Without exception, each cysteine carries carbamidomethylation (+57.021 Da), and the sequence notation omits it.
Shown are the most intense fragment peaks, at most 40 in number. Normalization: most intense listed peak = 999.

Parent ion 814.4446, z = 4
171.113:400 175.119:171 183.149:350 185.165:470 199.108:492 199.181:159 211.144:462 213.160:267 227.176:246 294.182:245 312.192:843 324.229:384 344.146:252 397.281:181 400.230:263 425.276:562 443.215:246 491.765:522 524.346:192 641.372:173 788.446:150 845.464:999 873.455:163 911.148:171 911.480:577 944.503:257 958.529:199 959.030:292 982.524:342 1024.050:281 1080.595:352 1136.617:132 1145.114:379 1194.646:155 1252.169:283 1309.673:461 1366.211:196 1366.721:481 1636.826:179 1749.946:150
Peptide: TPLLVLDDVELMPRPLLDELHGFLQPQR (firm, 99%)
PTMs: none | Formula: C148H240N38O42S | Calculated mass: 3253.7533 Da | Mass error: -1.2 ppm | Explained intensity: 90% | Protein: Torsin-4A (TOR4A, Q9NXH8) | Location: 260-287
Peak annotations:
171.113 400 a2
175.119 171 y1
183.149 350 int. PL-CO
185.165 470 int. LV-CO
199.108 492 b2
199.181 159 int. LL-CO
211.144 462 int. PL
213.160 267 int. LV
227.176 246 int. LL
294.182 245 b3-H2O
312.192 843 b3
324.229 384 int. PLL
344.146 252 int. LDD
397.281 181 a4
400.230 263 y3
425.276 562 b4
443.215 246 int. VLDD
491.765 522 y8^2+
524.346 192 b5
641.372 173 y5
788.446 150 y6
845.464 999 y7
873.455 163 y22^3+
911.148 171 y23^3+
911.480 577 none
944.503 257 none
958.529 199 y16^2+
959.030 292 y16^2+ isotope
982.524 342 y8
1024.050 281 y17^2+
1080.595 352 b19^2+
1136.617 132 none
1145.114 379 y19^2+
1194.646 155 y20^2+
1252.169 283 y21^2+
1309.673 461 y22^2+
1366.211 196 y23^2+
1366.721 481 y23^2+ isotope
1636.826 179 none
1749.946 150 none

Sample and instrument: Sample source (organism): Homo sapiens. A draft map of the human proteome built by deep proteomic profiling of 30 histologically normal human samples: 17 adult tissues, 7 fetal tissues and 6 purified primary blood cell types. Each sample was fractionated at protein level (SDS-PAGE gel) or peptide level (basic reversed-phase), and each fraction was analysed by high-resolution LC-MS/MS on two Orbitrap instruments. Conditions of this sample: clinical group: histologically normal; time: adult; material: monocytes; extract: basic reversed-phase peptide fractionation; method: basic reversed-phase fractionation, LTQ Orbitrap Elite; fraction: 05. The protease used was trypsin. Fragmentation method: HCD.